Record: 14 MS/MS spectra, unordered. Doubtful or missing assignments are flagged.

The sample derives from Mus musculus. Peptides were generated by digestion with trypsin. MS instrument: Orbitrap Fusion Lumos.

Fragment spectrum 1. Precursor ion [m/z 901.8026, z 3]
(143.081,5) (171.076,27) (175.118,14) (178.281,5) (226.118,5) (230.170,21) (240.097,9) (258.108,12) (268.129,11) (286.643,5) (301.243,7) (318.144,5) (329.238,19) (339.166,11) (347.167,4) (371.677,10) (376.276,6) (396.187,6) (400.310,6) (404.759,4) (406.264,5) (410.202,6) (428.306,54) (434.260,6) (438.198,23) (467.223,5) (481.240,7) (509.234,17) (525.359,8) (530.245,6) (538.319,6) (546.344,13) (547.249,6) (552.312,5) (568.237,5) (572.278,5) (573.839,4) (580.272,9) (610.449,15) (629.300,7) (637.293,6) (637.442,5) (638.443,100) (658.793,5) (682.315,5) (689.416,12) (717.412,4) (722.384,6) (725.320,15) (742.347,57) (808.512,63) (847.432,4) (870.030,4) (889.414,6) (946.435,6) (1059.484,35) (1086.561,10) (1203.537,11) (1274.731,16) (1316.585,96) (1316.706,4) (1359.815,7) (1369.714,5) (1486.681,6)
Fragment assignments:
b4 638.443
y13 1316.585
b6 808.512
y7 742.347
b2 428.306
y10 1059.484
int(P[Oxidation]G) 171.076
int(P[Oxidation]GPP[Oxidation]G) 438.198
cleaved tag 230.170
b1 329.238
int(P[Oxidation]GPP[Oxidation]GA) 509.234
b12 1274.731
y7-NH3 725.320
a4 610.449
y1 175.118
int(P[Oxidation]GS) 258.108
y12 1203.537
int(P[Oxidation]GP) 268.129
int(PP[Oxidation]GA) 339.166
y7 2+ 371.677
int(P[Oxidation]GS-H2O) 240.097
b3 525.359
a1 301.243
y6 629.300
y15 1486.681
int(P[Oxidation]GPQ) 396.187
y9 946.435
y10 2+ 530.245
int(PP[Oxidation]GAA) 410.202
y8 889.414
a2 400.310
int(P[Oxidation]GPQGD) 568.237
int(P[Oxidation]GF) 318.144
y13 2+ 658.793
y5 2+ 286.643
int(PP[Oxidation]GAAG) 467.223
y5 572.278
int(AA) 143.081
int(PQ) 226.118
y3 347.167
Suggested sequence: [TMT6plex]-VVPLP[Oxidation]GPP[Oxidation]GAAGLP[Oxidation]GSP[Oxidation]GFP[Oxidation]GPQGDR
Estimated probability: 0.70
Lower-ranked matches: none found

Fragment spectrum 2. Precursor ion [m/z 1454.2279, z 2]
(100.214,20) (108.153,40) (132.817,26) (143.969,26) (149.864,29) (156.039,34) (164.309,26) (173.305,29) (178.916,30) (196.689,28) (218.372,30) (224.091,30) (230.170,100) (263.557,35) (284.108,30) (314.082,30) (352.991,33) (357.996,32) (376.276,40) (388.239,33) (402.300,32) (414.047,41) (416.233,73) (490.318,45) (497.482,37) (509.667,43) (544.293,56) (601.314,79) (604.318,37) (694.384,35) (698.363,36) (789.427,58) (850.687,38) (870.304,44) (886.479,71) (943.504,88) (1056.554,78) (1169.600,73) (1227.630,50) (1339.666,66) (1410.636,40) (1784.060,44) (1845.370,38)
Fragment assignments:
cleaved tag 230.170
y8 943.504
b4 601.314
y9 1056.554
y10 1169.600
b2 416.233
y7 886.479
y12 1339.666
y6 789.427
b3 544.293
y3 490.318
y1 376.276
b5 698.363
a2 388.239
Suggested sequence: [TMT6plex]-GEQGPP[Oxidation]GPTGFQGLP[Oxidation]GP[Oxidation]P[Oxidation]GPP[Oxidation]GEGGK[TMT6plex]
Estimated probability: 0.35
Lower-ranked matches: none found

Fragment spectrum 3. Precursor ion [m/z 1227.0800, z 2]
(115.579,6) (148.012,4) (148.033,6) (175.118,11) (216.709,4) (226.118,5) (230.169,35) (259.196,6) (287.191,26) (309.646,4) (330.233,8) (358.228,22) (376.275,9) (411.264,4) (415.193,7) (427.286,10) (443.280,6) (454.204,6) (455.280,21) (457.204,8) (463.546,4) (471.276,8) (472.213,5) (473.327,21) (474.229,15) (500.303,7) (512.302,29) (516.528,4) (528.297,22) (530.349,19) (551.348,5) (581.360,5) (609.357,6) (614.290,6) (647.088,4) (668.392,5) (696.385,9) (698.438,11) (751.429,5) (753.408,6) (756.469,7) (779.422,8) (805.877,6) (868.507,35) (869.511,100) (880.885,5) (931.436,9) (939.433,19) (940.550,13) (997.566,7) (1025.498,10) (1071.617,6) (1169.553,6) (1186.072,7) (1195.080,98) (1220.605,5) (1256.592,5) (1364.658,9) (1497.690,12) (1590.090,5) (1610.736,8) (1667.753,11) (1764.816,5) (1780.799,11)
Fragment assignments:
p-CH4SO 2+ 1195.080
cleaved tag 230.169
b4 512.302
b1 287.191
b3 455.280
y4 474.229
y16-CH4SO 1497.690
y18-CH4SO 1667.753
y19-CH4SO 1780.799
y1 175.118
y10-CH4SO 1025.498
a3 427.286
b14 1364.658
b7 779.422
y17-CH4SO 1610.736
y4-NH3 457.204
b5 609.357
y6-CH4SO 614.290
a1 259.196
y12-CH4SO 1169.553
b12 1220.605
a7 751.429
a5 581.360
Suggested sequence: [TMT6plex]-GPAGPP[Oxidation]GP[Oxidation]P[Oxidation]GASGSP[Oxidation]GLQGM[Oxidation]P[Oxidation]GER
Estimated probability: 0.40
Lower-ranked matches: none found

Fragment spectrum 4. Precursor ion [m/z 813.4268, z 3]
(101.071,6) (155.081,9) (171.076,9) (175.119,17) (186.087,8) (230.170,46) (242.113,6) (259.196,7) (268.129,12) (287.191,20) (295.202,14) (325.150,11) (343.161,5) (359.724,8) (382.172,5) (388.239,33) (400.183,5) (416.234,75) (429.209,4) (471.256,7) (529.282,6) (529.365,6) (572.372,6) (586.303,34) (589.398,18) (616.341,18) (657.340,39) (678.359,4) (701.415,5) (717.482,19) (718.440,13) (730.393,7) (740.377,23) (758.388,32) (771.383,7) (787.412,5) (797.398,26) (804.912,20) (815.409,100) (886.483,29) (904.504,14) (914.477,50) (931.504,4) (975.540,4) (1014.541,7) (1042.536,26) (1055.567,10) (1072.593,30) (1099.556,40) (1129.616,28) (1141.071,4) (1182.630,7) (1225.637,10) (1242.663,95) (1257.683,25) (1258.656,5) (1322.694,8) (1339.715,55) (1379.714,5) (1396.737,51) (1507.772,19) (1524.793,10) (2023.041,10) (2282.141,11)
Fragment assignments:
b7 815.409
y10 1242.663
b2 416.234
y11 1339.715
y12 1396.737
b8 914.477
cleaved tag 230.170
b10 1099.556
b5 657.340
b4 586.303
a2 388.239
b6 758.388
y8 1072.593
a8 886.483
y9 1129.616
b7-H2O 797.398
b9 1042.536
b6-H2O 740.377
b1 287.191
y13-NH3 1507.772
y3 589.398
y1 175.119
y6 904.504
y3 2+ 295.202
y4 718.440
int(GPP[Oxidation]) 268.129
int(GPP[Oxidation]G) 325.150
y13 1524.793
y19 2023.041
y10-NH3 1225.637
y8-NH3 1055.567
int(GP) 155.081
int(P[Oxidation]G) 171.076
int(QG) 186.087
y4 2+ 359.724
y11-NH3 1322.694
a1 259.196
a6 730.393
a9 1014.541
int(P[Oxidation]GA) 242.113
b3 529.282
imm Q 101.071
y3-NH3 572.372
a7 787.412
y12-NH3 1379.714
int(P[Oxidation]GAT) 343.161
y4-NH3 701.415
int(P[Oxidation]GATG) 400.183
y7 975.540
Suggested sequence: [TMT6plex]-GEP[Oxidation]GATGVQGPP[Oxidation]GPAGEEGK[TMT6plex]R
Estimated probability: 0.90
Lower-ranked matches: none found

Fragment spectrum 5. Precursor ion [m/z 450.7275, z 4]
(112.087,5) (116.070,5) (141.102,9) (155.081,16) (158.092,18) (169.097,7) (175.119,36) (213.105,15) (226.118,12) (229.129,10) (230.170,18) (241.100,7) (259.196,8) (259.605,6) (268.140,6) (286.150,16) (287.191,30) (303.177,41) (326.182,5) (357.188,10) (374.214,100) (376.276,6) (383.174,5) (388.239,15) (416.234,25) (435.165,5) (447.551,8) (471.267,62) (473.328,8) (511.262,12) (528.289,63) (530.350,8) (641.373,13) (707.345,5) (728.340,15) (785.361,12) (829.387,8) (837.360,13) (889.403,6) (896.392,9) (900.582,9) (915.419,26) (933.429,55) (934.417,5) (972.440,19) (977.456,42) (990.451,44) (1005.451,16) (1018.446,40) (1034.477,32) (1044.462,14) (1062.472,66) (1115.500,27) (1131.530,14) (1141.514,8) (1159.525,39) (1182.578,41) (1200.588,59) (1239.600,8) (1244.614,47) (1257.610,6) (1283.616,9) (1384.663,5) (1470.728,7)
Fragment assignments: none made
Suggested sequence: none found

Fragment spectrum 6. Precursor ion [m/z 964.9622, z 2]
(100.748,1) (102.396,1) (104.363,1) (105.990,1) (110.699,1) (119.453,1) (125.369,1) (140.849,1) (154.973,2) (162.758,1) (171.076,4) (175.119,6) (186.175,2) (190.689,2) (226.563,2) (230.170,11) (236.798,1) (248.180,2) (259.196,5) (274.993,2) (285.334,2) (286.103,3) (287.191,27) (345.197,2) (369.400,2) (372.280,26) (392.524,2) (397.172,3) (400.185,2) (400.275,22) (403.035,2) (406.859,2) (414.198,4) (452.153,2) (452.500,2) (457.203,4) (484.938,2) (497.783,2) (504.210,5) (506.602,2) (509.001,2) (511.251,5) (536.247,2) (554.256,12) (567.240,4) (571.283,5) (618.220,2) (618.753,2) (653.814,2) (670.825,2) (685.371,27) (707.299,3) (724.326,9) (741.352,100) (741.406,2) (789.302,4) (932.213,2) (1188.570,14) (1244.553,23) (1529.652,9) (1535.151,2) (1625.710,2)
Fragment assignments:
y7 741.352
b5 685.371
b1 287.191
a2 372.280
y12 1244.553
b2 400.275
b10 1188.570
y5-NH3 554.256
cleaved tag 230.170
y7-NH3 724.326
y15 1529.652
y1 175.119
int(P[Oxidation]AFGD) 504.210
a1 259.196
y5 571.283
y9 2+ 457.203
int(P[Oxidation]G) 171.076
int(P[Oxidation]GPP[Oxidation]GE) 567.240
int(PP[Oxidation]GE) 397.172
int(P[Oxidation]GD) 286.103
y16-NH3 1625.710
Suggested sequence: [TMT6plex]-GIP[Oxidation]GDP[Oxidation]AFGDP[Oxidation]GPP[Oxidation]GER
Estimated probability: 0.35
Lower-ranked matches: none found

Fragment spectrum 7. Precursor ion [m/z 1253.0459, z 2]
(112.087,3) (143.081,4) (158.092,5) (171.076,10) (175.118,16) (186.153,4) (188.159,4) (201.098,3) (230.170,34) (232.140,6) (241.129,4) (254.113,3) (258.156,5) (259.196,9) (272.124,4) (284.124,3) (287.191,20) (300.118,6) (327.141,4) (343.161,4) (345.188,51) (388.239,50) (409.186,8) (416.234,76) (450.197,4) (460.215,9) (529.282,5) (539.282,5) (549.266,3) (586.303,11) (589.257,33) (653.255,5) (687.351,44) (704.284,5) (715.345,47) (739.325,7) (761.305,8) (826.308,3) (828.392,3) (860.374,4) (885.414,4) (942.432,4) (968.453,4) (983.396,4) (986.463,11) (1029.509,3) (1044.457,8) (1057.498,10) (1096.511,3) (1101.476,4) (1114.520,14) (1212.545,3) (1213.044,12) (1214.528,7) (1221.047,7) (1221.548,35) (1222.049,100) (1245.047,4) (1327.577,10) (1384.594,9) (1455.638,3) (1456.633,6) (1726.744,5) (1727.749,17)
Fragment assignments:
b2 416.234
y3-CH4SO 345.188
a2 388.239
b5 715.345
a5 687.351
cleaved tag 230.170
y5-CH4SO 589.257
b1 287.191
y1 175.118
b10 1114.520
b8 986.463
b4 586.303
y13-CH4SO 1327.577
b9 1057.498
y4-CH4SO 460.215
a1 259.196
y14-CH4SO 1384.594
y3 409.186
y10-CH4SO 1044.457
y7-CH4SO 761.305
y12-CH4SO 1214.528
p-CH4SO 2+ 1221.047
int(EP[Oxidation]G) 300.118
b3 529.282
y1-NH3 158.092
y2-CH4SO 258.156
y5 653.255
y18-CH4SO 1726.744
y6-CH4SO 704.284
y8-CH4SO 860.374
b7 885.414
int(P[Oxidation]GT) 272.124
b8-H2O 968.453
int(P[Oxidation]GTA) 343.161
y11-CH4SO 1101.476
imm R-NH3 112.087
b6 828.392
b10-H2O 1096.511
a9 1029.509
int(P[Oxidation]GT-H2O) 254.113
int(GP[Oxidation]P[Oxidation]) 284.124
y15-CH4SO 1455.638
Suggested sequence: [TMT6plex]-GEP[Oxidation]GEP[Oxidation]GTAGP[Oxidation]P[Oxidation]GPSVGDEDSM[Oxidation]R
Estimated probability: 0.35
Lower-ranked matches: [TMT6plex]-GEP[Oxidation]GEP[Oxidation]GTAGPP[Oxidation]GP[Oxidation]SVGDEDSM[Oxidation]R (0.35)
Too few site-determining ions to place the modification firmly.

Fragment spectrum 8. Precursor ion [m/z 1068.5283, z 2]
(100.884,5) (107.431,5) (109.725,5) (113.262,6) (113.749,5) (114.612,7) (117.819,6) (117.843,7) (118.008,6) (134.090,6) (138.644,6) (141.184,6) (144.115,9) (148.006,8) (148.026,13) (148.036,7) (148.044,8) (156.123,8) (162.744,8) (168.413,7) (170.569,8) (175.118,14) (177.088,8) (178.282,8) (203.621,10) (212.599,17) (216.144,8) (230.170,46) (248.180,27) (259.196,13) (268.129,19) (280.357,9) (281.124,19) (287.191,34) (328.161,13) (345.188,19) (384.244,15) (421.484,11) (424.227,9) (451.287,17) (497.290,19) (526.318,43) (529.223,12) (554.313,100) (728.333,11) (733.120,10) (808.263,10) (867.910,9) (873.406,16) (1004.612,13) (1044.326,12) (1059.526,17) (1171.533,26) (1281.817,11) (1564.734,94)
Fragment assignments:
b4 554.313
y16-H2O 1564.734
cleaved tag 230.170
a4 526.318
b1 287.191
y12 1171.533
y3 345.188
int(PP[Oxidation]G) 268.129
b3 497.290
p-H2O 2+ 1059.526
y9 873.406
b2 384.244
y1 175.118
a1 259.196
y3-NH3 328.161
int(P[Oxidation]GTAGE) 529.223
y18-H2O 2+ 867.910
Suggested sequence: [TMT6plex]-GPP[Oxidation]GP[Oxidation]QGLP[Oxidation]GQP[Oxidation]GTAGEP[Oxidation]GR
Estimated probability: 0.40
Lower-ranked matches: none found

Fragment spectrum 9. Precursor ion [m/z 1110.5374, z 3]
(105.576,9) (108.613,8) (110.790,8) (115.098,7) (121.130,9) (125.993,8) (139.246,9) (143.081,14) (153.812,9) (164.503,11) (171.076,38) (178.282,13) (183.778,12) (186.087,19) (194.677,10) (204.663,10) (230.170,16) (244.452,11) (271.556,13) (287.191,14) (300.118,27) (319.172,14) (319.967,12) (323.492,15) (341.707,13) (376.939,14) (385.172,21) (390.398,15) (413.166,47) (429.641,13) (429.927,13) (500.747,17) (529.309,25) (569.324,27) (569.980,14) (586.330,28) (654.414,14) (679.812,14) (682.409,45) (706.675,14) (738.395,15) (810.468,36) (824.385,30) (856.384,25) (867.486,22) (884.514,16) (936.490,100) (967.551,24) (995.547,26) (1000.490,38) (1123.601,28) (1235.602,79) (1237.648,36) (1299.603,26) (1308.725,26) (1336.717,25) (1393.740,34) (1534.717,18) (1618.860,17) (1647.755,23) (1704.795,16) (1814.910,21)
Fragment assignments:
y10-CH4SO 936.490
y13-CH4SO 1235.602
int(P[Oxidation]P[Oxidation]GE) 413.166
b5 682.409
y10 1000.490
b11 1237.648
b6 810.468
b13 1393.740
y17-CH4SO 2+ 824.385
b9 1123.601
y6 586.330
b4 569.324
int(P[Oxidation]GE) 300.118
a12 1308.725
y13 1299.603
b8 995.547
b12 1336.717
y17 2+ 856.384
y5 529.309
a8 967.551
y17-CH4SO 1647.755
b7 867.486
y16-CH4SO 1534.717
b16 1618.860
y10 2+ 500.747
cleaved tag 230.170
a5 654.414
b1 287.191
y3 319.172
Suggested sequence: [TMT6plex]-GPQGLQGQQGGVGPAGP[Oxidation]P[Oxidation]GEP[Oxidation]GEP[Oxidation]GPM[Oxidation]GPIGSR
Estimated probability: 0.40
Lower-ranked matches: [TMT6plex]-GPQGLQGQQGGVGPAGP[Oxidation]P[Oxidation]GEP[Oxidation]GEP[Oxidation]GP[Oxidation]MGPIGSR (0.25)
Too few site-determining ions to place the modification firmly.

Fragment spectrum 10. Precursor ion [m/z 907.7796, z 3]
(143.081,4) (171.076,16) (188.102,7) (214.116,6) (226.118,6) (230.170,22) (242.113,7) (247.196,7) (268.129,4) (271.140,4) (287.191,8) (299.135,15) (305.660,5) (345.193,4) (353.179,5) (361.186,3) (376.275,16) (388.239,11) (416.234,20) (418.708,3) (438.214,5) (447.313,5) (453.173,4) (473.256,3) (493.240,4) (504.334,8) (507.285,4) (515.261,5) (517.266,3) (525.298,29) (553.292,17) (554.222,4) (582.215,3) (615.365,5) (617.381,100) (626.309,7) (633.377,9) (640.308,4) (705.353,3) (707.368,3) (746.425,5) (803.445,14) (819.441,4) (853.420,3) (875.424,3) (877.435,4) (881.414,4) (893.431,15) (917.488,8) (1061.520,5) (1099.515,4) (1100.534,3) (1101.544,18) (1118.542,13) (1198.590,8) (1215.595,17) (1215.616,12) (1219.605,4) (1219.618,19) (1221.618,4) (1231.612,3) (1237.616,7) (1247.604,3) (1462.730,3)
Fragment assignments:
y4 617.381
a3 525.298
cleaved tag 230.170
b2 416.234
b3 553.292
int(GP[Oxidation]) 171.076
y1 376.275
int(P[Oxidation]GQ) 299.135
b7 893.431
y6 803.445
b10 1118.542
y10 1215.616
a2 388.239
y3 504.334
y7 917.488
y10-NH3 1198.590
b1 287.191
int(P[Oxidation]GA) 242.113
int(GPA) 226.118
b9 1061.520
y2 447.313
b4 2+ 305.660
b7-H2O 2+ 438.214
y5 746.425
b5-H2O 2+ 353.179
int(GP[Oxidation]-CO) 143.081
int(P[Oxidation]GP) 268.129
b10-H2O 1100.534
b6 2+ 418.708
b11-H2O 1247.604
b7-H2O 875.424
b5-H2O 705.353
Suggested sequence: [TMT6plex]-GEHGP[Oxidation]P[Oxidation]GPAGFP[Oxidation]GAP[Oxidation]GQNGEP[Oxidation]GAK[TMT6plex]
Estimated probability: 0.60
Lower-ranked matches: none found

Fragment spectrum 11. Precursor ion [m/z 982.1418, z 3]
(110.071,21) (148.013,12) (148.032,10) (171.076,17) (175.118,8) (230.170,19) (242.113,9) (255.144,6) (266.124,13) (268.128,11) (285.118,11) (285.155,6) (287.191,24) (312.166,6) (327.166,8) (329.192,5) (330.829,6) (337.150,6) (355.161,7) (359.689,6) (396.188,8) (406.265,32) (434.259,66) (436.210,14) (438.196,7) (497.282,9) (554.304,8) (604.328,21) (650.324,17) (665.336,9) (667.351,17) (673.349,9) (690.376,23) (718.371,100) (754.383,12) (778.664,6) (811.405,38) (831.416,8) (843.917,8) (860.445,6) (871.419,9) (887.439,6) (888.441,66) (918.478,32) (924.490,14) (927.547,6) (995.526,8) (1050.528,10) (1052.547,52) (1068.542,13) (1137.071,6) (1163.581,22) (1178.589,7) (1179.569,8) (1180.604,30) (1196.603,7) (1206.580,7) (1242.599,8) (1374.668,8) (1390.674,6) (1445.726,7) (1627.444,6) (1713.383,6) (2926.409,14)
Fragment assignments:
b5 718.371
b2 434.259
b7 888.441
y12 1052.547
y9 811.405
a2 406.265
y13 1180.604
b1 287.191
a5 690.376
y13-NH3 1163.581
imm H 110.071
b4 604.328
cleaved tag 230.170
int(P[Oxidation]G) 171.076
y7 667.351
y7-NH3 650.324
y10 924.490
int(HQ) 266.124
y8 754.383
int(P[Oxidation]GP) 268.128
int(P[Oxidation]GN) 285.118
int(P[Oxidation]GA) 242.113
b7-NH3 871.419
y5 497.282
y1 175.118
y19 2+ 843.917
b6 831.416
int(P[Oxidation]GPAG) 396.188
y11 995.526
y6 554.304
y16 1445.726
int(SP[Oxidation]GP) 355.161
a7 860.445
y2-NH3 255.144
y3-NH3 312.166
y20 2+ 887.439
y3 329.192
Suggested sequence: [TMT6plex]-GFP[Oxidation]GNP[Oxidation]GP[Oxidation]P[Oxidation]GSP[Oxidation]GAAGHQGAIGSP[Oxidation]GPAGPR
Estimated probability: 0.70
Lower-ranked matches: none found

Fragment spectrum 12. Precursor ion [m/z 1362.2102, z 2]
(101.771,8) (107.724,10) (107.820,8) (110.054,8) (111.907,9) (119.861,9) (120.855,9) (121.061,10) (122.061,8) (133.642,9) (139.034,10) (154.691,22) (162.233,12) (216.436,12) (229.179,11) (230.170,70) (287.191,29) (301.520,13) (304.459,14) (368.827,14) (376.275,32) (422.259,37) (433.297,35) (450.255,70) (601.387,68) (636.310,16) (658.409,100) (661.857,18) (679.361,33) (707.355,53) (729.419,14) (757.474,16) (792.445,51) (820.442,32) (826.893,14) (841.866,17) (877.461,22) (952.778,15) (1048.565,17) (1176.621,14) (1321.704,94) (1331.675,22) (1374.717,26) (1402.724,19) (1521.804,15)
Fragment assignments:
y5 658.409
y12 1321.704
cleaved tag 230.170
b2 450.255
y4 601.387
b5 707.355
a6 792.445
a2 422.259
y2 433.297
a5 679.361
b6 820.442
y1 376.275
b1 287.191
a14 1374.717
b7 877.461
b13 1331.675
b14 1402.724
y6 757.474
Suggested sequence: [TMT6plex]-GYP[Oxidation]GSIGPTGAAGAP[Oxidation]GP[Oxidation]HGSVGPAGK[TMT6plex]
Estimated probability: 0.30
Lower-ranked matches: [TMT6plex]-GYP[Oxidation]GSIGPTGAAGAP[Oxidation]GPH[Oxidation]GSVGPAGK[TMT6plex] (0.05)
Too few site-determining ions to place the modification firmly.

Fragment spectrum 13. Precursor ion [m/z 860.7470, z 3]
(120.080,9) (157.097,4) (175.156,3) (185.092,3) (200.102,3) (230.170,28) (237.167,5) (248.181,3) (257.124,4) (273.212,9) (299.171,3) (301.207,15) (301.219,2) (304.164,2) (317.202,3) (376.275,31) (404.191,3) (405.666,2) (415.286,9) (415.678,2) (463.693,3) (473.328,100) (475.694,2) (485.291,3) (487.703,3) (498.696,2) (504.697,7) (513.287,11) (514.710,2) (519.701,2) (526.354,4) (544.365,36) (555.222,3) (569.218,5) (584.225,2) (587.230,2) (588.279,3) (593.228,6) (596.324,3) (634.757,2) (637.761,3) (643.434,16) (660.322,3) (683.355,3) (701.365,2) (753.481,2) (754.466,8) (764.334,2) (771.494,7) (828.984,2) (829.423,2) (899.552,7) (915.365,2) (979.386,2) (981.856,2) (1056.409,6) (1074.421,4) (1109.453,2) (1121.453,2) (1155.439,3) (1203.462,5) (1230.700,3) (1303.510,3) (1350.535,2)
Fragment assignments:
y2 473.328
y3 544.365
y1 376.275
cleaved tag 230.170
y4 643.434
b1 301.207
b3 513.287
imm F 120.080
a1 273.212
y5-NH3 754.466
y5 771.494
y7 899.552
b8-H2O 1056.409
y2 2+ 237.167
b9 1203.462
int(GAQ) 257.124
y3-H2O 526.354
b8 1074.421
int(PS-CO) 157.097
b4-CH4SO 596.324
int(AQV) 299.171
a3 485.291
int(FGAQ) 404.191
b5-CH4SO 683.355
b4 660.322
int(AQ) 200.102
y10 1230.700
int(PS) 185.092
int(PSFGAQ) 588.279
b10 1350.535
Suggested sequence: [TMT6plex]-APDM[Oxidation]SSSEEFPSFGAQVAPK[TMT6plex] and an aluminium ion in place of three protons (+23.958 Da), position not fixed by the fragments
Estimated probability: 0.90
Lower-ranked matches: none found

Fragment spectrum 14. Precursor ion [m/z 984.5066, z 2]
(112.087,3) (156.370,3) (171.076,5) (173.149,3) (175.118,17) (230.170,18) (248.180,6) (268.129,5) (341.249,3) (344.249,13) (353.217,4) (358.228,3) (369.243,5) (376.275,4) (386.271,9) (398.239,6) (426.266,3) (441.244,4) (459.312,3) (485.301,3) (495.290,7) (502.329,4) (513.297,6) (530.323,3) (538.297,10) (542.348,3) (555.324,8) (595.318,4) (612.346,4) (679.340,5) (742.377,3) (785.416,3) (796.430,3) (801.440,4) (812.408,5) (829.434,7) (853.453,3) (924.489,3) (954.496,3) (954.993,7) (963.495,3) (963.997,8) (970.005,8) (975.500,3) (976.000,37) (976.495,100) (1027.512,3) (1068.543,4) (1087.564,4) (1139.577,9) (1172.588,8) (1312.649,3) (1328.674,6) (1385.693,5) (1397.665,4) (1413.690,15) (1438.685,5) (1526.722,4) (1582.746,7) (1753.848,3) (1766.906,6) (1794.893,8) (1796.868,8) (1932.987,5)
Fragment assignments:
p-NH3 2+ 976.000
cleaved tag 230.170
y1 175.118
b14 1413.690
y5-NH3 538.297
b1 386.271
y13 1139.577
b11 1172.588
y5 555.324
y18 1582.746
b6 829.434
b3-NH3 513.297
y16 1438.685
int(GPP[Oxidation]) 268.129
a14 1385.693
y6 612.346
a3 502.329
y12 1068.543
y6-NH3 595.318
y4-NH3 441.244
a6 801.440
p-H2O 2+ 975.500
b2-NH3 426.266
y10 924.489
imm R-NH3 112.087
y8 796.430
y9 853.453
b3 530.323
Suggested sequence: [TMT6plex]-RGSP[Oxidation]GEAGSAGP[Oxidation]AGPP[Oxidation]GLR
Estimated probability: 0.75
Lower-ranked matches: none found